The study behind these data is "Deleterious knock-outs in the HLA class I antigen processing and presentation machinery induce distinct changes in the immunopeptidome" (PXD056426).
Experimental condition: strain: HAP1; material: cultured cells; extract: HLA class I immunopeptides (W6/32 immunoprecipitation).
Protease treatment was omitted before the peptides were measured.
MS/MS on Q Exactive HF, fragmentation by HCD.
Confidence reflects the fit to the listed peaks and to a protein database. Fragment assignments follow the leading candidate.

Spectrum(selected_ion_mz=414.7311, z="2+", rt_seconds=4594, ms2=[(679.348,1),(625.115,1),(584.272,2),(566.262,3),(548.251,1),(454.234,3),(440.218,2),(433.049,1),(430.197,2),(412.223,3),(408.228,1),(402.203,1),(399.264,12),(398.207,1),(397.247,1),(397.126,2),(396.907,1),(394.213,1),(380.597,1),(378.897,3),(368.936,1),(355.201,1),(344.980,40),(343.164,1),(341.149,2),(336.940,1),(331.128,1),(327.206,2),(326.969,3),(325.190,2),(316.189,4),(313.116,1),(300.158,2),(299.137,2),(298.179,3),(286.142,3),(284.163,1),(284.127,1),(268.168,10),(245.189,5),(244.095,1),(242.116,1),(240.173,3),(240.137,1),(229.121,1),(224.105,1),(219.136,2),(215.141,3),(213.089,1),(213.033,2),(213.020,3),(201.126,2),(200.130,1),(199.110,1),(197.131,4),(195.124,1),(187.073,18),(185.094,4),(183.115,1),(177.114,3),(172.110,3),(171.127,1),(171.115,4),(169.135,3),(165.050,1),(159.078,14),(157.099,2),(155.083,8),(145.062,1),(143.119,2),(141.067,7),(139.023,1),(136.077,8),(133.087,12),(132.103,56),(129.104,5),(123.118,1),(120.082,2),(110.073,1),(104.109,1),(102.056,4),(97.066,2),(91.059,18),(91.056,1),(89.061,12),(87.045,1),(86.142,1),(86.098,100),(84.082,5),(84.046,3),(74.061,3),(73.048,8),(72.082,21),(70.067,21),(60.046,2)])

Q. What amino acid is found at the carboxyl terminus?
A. L/I, leucine or isoleucine.

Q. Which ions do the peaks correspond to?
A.
  132.10 y1 +L
  245.19 y2 +L
  399.26 y4 +PG
  187.07 b2 +GE
  286.14 b3 +V
  343.16 b4 +G
  430.20 b5 +S
  584.27 b7 +PG
  566.26 b7-H2O
  679.35 b8-H2O
  159.08 a2
  402.20 a5
  129.10 VG-CO internal
  143.12 GL-CO internal
  145.06 GS internal
  155.08 PG internal
  157.10 VG internal
  171.12 GL internal
  185.09 SP internal
  201.13 EV-CO internal
  224.11 GSP-H2O internal
  229.12 EV internal
  242.12 GSP internal
  268.17 PGL internal
  299.14 GSPG internal
  355.20 SPGL internal
  60.05 immonium S
  70.07 immonium P
  72.08 immonium V
  84.05 immonium E-H2O
  86.10 immonium L/I
  102.06 immonium E

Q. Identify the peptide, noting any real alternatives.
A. GEVGSPGLL
Confidence: 0.99
Alternatives: none close

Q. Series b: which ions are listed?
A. b2, b3, b4, b5 and b7.